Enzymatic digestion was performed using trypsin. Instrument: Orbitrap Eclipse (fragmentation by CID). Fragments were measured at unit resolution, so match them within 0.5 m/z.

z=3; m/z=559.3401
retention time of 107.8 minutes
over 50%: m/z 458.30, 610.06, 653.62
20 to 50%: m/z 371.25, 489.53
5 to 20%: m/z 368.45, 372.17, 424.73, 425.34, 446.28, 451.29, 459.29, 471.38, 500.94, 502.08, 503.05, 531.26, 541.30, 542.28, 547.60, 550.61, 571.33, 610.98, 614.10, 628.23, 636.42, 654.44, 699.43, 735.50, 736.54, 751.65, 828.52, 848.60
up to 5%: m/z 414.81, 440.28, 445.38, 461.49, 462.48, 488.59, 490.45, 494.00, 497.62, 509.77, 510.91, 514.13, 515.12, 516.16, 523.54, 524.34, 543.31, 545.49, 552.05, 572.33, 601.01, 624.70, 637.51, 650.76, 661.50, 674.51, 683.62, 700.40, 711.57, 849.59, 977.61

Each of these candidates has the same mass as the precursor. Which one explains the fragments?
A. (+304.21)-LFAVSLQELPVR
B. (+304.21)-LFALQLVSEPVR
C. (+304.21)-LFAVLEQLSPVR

C, peptide (+304.21)-LFAVLEQLSPVR.

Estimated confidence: almost certain, 99%
Identified fragments: y3 (371.25), y3 isotope (372.17), y7(2+) (414.81), y4-H2O (440.28), y4 (458.30), y4 isotope (459.29), y8(2+) (471.38), b6(2+) (489.53), y5 (571.33), y5 isotope (572.33), b8(2+) (610.06), b3 (636.42), b9(2+) (653.62), y6 (699.43), y6 isotope (700.40), b4 (735.50), b4 isotope (736.54), y7 (828.52), b5 (848.60), b5 isotope (849.59), b6 (977.61)